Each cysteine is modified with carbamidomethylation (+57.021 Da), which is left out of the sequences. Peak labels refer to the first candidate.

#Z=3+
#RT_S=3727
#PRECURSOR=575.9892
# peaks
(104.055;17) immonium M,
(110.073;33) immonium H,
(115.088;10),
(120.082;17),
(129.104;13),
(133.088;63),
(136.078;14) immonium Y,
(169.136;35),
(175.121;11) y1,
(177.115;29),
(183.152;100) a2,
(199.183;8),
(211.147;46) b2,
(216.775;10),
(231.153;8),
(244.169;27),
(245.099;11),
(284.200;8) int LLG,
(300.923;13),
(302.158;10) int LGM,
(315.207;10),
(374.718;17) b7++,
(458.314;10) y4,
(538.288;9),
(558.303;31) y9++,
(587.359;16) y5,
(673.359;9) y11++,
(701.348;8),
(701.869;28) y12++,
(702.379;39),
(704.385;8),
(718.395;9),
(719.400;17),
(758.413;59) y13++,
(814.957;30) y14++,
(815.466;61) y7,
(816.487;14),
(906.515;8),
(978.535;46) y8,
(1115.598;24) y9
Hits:
  PLLGMVHYLDELGLR - 0.99
PTMs: none | Molecular formula: C79H128N20O21S | Explained intensity: 61% | Bond coverage: 10 of 14 | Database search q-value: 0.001 | Residues the ladder does not order: M5-V6, L9-D10, L12-L14

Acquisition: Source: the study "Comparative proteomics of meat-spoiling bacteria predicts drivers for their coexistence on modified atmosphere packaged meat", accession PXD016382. Conditions of this sample: material: bacterial cells; medium: meat simulation medium; time: exponential growth phase. Cleavage enzyme: trypsin. The mass spectrometer used was Q Exactive HF-X, with HCD as the fragmentation method.